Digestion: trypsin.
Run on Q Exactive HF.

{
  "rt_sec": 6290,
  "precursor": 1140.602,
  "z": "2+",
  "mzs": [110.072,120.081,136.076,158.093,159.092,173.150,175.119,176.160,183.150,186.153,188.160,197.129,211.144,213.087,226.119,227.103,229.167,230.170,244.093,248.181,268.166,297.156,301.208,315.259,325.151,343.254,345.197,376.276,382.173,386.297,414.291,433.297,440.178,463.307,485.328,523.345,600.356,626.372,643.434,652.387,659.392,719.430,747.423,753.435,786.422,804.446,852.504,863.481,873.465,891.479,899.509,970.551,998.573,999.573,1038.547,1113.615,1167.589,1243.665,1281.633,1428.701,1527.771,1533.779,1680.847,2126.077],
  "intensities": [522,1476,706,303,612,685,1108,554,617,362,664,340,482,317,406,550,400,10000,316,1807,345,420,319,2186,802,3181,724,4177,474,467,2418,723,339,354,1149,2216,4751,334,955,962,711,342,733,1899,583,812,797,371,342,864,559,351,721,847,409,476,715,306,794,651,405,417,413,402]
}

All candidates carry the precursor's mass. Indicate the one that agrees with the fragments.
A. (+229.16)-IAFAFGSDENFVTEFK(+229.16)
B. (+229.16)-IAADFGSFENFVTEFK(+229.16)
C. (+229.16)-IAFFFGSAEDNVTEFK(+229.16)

Option: B; peptide: (+229.16)-IAADFGSFENFVTEFK(+229.16). Counting the matched b and y ions gives 14 for A, 21 for B and 10 for C.

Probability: 0.99
Interpreted peaks: 230.170 [intact tag], 600.356 [b4], 376.276 [y1], 343.254 [b1], 414.291 [b2], 523.345 [y2], 315.259 [a1], 753.435 [y4], 120.081 [Imm-F], 485.328 [b3], 652.387 [y3], 891.479 [b7], 999.573 [y6], 804.446 [b6], 852.504 [y5], 1281.633 [b10], 747.423 [b5], 1167.589 [b9], 1428.701 [b11], 1113.615 [y7], 386.297 [a2], 1533.779 [y11], 1680.847 [y12], 1038.547 [b8], 1527.771 [b12], 863.481 [a7], 719.430 [a5], 873.465 [b7-H2O], 244.093 [int(EN)]